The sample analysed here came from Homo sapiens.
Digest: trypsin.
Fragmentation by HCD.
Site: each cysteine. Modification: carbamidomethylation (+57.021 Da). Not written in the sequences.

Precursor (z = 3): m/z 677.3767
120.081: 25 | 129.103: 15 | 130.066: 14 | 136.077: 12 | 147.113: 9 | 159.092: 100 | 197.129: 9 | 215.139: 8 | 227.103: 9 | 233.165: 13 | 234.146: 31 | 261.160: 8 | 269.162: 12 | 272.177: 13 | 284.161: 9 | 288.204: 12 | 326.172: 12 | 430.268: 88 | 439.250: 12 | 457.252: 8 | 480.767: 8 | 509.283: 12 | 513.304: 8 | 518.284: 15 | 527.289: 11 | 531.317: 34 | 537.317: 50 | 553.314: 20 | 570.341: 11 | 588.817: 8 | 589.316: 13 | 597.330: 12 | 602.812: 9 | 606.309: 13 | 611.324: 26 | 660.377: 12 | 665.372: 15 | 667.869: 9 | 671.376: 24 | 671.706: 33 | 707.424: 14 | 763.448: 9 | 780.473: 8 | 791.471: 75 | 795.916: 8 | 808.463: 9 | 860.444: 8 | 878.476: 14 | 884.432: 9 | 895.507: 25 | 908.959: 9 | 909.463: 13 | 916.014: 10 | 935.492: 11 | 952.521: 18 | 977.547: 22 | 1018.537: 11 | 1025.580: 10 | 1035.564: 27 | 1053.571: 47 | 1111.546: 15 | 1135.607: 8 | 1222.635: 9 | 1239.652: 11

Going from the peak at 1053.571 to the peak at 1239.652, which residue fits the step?
A difference of 186.081 is observed; it matches tryptophan (W), residue mass 186.079.

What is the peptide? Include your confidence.
QATRIPLN[Deamidated]GTWLFTPVSK
Conf.: high

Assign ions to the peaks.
[(120.081, "Imm-F"), (129.103, "y1-18"), (147.113, "y1"), (159.092, "Imm-W"), (197.129, "internal PV"), (233.165, "internal LF-28"), (234.146, "y2"), (261.160, "internal LF"), (284.161, "internal PVS"), (326.172, "internal PLN[Deamidated]"), (430.268, "y4"), (439.250, "b4-18"), (457.252, "b4"), (480.767, "y8-17^2"), (513.304, "y5-18"), (518.284, "b10-18^2"), (527.289, "b10^2"), (531.317, "y5"), (553.314, "b5-17"), (570.341, "b5"), (611.324, "b11-18^2"), (660.377, "y6-18"), (667.869, "b12-18^2"), (671.376, "parent-18^3"), (671.706, "parent-17^3"), (763.448, "b7-17"), (780.473, "b7"), (791.471, "y7"), (878.476, "b8-17"), (895.507, "b8"), (916.014, "y16^2"), (935.492, "b9-17"), (952.521, "b9"), (977.547, "y8"), (1025.580, "a10"), (1035.564, "b10-18"), (1053.571, "b10"), (1135.607, "y10"), (1222.635, "b11-17"), (1239.652, "b11")]

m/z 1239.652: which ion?
The ion b11 gives the peak at m/z 1239.652; it corresponds to the first 11 residues (QATRIPLNGTW), charge 1+.

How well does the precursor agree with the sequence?
The expected m/z is 677.3738, making the error +4.2 ppm.

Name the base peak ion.
The peak at m/z 159.092 is the ion Imm-W, which here means the immonium ion of tryptophan.